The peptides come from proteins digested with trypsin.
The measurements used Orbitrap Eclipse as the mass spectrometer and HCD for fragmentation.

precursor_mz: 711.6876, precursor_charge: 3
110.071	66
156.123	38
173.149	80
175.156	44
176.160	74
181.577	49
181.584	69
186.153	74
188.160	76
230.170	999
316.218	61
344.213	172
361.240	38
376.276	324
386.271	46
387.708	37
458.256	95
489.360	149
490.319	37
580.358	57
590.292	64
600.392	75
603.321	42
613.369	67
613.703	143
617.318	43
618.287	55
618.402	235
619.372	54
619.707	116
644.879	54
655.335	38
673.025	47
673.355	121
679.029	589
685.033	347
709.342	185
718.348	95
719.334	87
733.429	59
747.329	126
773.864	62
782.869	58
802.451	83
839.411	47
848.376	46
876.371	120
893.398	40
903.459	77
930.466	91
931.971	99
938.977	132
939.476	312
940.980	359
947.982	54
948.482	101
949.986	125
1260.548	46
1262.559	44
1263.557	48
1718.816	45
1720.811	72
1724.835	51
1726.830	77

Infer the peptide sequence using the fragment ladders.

Neutral precursor mass: 2132.041 Da, from m/z 711.6876 at charge 3+.

y ions read from the C-terminal end; the starting point is water plus a proton (19.018):
y1 376.276: +357.258 = K(+229.16)
y2 489.360: +113.084 = L/I
y3 618.402: +129.042 = E
y4 733.429: +115.027 = D
What remains between the final y ion and the whole peptide (MH+)? 1399.62 = a gap of unknown composition

b series, read from the N-terminus, beginning at a proton (1.007):
b1 344.213: +343.206 = N with the terminal +229.16
b2 458.256: +114.043 = N
b3 618.287: +160.031 = C(+57.02)
b4 747.329: +129.042 = E
b5 876.371: +129.042 = E

Joining the ladders at b 876.371 and y 733.429: 524.26 = a gap of unknown composition

These steps get as far as [+229.1629]-NNC[+57.0215]EE[524.26]DELK[+229.1629], leaving the gaps open. Leu and Ile weigh the same, so both are written L.

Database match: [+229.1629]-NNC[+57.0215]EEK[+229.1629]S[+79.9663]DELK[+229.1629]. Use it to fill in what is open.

524.26 = K[+229.1629]S[+79.9663] (calculated 524.256)
Total: 2132.043 Da calculated, 2132.041 Da from the precursor.

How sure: confident, 99%
Ion assignments: 230.17 intact tag | 316.22 a1 | 344.21 b1 | 376.28 y1 | 458.26 b2 | 489.36 y2 | 580.36 y6-H3PO4 2+ | 590.29 a3 | 600.39 y3-H2O | 617.32 b6 2+ | 618.29 b3 | 618.40 y3 | 644.88 y7-H3PO4 2+ | 679.03 precursor-H3PO4 3+ | 709.34 b8-H3PO4 2+ | 719.33 a4 | 733.43 y4 | 747.33 b4 | 773.86 b9-H3PO4 2+ | 802.45 y5-H3PO4 | 848.38 a5 | 876.37 b5